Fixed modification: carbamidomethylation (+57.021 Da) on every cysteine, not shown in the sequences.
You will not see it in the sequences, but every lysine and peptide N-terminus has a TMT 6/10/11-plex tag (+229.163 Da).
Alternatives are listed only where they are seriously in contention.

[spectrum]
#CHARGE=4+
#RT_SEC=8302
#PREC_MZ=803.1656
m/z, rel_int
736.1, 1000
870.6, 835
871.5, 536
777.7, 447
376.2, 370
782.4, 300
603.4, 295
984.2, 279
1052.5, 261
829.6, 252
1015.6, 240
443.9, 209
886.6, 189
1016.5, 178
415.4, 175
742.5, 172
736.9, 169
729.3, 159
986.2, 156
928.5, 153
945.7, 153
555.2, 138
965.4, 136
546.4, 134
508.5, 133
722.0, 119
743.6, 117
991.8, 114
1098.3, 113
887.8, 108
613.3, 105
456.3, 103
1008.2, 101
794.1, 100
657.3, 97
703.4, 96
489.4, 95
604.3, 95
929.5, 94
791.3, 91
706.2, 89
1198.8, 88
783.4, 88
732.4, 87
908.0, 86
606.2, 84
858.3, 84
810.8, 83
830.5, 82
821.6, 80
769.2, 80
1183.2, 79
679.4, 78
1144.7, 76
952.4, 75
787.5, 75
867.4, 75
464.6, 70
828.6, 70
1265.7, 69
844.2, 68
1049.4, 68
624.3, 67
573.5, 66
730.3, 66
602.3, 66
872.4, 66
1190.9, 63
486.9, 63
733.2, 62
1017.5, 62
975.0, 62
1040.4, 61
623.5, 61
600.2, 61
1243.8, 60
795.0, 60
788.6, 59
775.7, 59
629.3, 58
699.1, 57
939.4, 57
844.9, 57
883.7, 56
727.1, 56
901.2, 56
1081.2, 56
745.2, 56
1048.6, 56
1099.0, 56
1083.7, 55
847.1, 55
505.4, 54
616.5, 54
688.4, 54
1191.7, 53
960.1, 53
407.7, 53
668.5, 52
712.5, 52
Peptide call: GDINIEGPSMNIEGPDLNVEGPEGGLK
Reliability: 99%
Lower-ranked matches: none
PTMs: only the fixed ones | Molecular formula: C132[13C]8H227N33[15N]2O48S | Calculated mass: 3208.6328 Da | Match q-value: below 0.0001 | Source protein: Neuroblast differentiation-associated protein AHNAK (AHNAK, Q09666) | Position in protein: 3501-3527 | Taxon: Homo sapiens | Observed mass: 3208.633 Da | Order not fixed by the main ion series: G1-N4, E6-G7, P8-M10, N11-I12, E13-G14, P15-L17, N18-V19
Explained peaks: y1 376.2, y2 489.4, y3 546.4, y4 603.4, y5 732.4, y6 829.6, y6^2 415.4, y7 886.6, y7^2 443.9, y8 1015.6, y8^2 508.5, y13^2 777.7, y15^2 870.6, y17^2 984.2, b4 629.3, b5 742.5, b7 928.5, b10 1243.8, b12^2 736.1, b17^2 991.8, b19^2 1098.3, y4 13C 604.3, y6 13C 830.5, y7 13C 887.8, b7 13C 929.5, y8 13C 1016.5

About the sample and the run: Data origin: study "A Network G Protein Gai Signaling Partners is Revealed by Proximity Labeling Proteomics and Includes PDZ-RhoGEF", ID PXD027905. The origin of the sample is Homo sapiens. The sample was digested using trypsin. How were the spectra acquired? On Orbitrap Fusion, using CID. The fragment scans are low resolution (about ±0.5 m/z).